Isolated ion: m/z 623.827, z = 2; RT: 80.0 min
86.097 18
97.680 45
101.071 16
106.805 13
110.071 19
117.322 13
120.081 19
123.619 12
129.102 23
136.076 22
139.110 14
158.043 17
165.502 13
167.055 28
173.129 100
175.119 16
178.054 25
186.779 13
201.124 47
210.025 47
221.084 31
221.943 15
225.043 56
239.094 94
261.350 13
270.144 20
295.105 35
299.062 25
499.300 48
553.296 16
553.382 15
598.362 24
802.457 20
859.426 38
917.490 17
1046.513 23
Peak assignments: 175.119 (y1); 499.300 (y4); 598.362 (y5); 802.457 (y7); 917.490 (y8); 1046.513 (y9); 201.124 (b2); 173.129 (a2); 101.071 (imm Q); 120.081 (imm F)
Sequences that fit:
1. TVEDGFVPVQR (high, 99%)
Modifications: none
Formula: C55H87N15O18
Theoretical neutral mass: 1245.6354 Da
Matched intensity: 33%
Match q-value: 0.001
Protein: Small nuclear ribonucleoprotein component-like protein (LtaPh_3223800, A0A640KRB5)
Residues: 572-582
Taxon: Leishmania tarentolae
Neutral mass: 1245.639 Da
Order taken from the database: T1-V2, G5-F6, P8-Q10

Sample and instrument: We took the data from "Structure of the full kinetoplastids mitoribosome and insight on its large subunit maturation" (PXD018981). Organisms in this study: Leishmania tarentolae and Trypanosoma cruzi cruzi. The proteins underwent trypsin digestion. Acquisition instrument: Q Exactive.